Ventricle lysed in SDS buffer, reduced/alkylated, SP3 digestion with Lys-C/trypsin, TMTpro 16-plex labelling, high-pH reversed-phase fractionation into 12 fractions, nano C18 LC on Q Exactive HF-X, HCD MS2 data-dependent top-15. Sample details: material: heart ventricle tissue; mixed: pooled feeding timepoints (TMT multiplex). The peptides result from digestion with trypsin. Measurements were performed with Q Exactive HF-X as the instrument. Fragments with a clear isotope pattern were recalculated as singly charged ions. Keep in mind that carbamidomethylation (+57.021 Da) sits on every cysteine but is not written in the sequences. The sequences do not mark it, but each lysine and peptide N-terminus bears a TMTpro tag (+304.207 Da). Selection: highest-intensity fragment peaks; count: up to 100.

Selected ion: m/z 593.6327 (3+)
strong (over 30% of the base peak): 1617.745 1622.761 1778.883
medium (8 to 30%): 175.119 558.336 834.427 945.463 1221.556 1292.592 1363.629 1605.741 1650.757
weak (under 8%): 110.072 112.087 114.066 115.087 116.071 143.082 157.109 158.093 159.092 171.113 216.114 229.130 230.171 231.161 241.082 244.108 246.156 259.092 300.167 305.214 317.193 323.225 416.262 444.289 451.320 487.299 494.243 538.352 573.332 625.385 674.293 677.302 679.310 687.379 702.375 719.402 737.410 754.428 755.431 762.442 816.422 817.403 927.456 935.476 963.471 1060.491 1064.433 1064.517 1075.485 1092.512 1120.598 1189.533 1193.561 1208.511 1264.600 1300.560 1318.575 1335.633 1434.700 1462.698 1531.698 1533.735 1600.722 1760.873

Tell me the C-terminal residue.
R (arginine).

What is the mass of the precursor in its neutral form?
1777.876 Da [(m/z − 1.00728) × 3].

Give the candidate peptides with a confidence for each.
1) REEDEEEAAVAAR (confident)

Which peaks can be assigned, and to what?
Imm-R-NH3 = 112.087, y1-H2O = 157.109, y1-NH3 = 158.093, y1 = 175.119, y2-NH3 = 229.130, b1++ = 231.161, y2 = 246.156, y3-NH3 = 300.167, intact tag = 305.214, y3 = 317.193, y4 = 416.262, y5 = 487.299, y6 = 558.336, b2-NH3 = 573.332, y7 = 687.379, b3-NH3 = 702.375, b3 = 719.402, y8 = 816.422, b4-NH3 = 817.403, b4 = 834.427, y9-H2O = 927.456, a5 = 935.476, y9 = 945.463, b5 = 963.471, y10 = 1060.491, a6 = 1064.517, b6-NH3 = 1075.485, b6 = 1092.512, y11 = 1189.533, a7 = 1193.561, b7 = 1221.556, a8 = 1264.600, b8 = 1292.592, y12-H2O = 1300.560, y12 = 1318.575, a9 = 1335.633, b9 = 1363.629, a10 = 1434.700, b10 = 1462.698, b11 = 1533.735, precursor = 1778.883

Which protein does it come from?
Inner nuclear membrane protein Man1 (LEMD3, A0A9F2R5C8), residues 35 to 47.

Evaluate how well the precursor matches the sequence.
The m/z calculates to 593.6328, so the error is -0.2 ppm.

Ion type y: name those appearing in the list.
y1, y2, y3, y4, y5, y6, y7, y8, y9, y10, y11 and y12.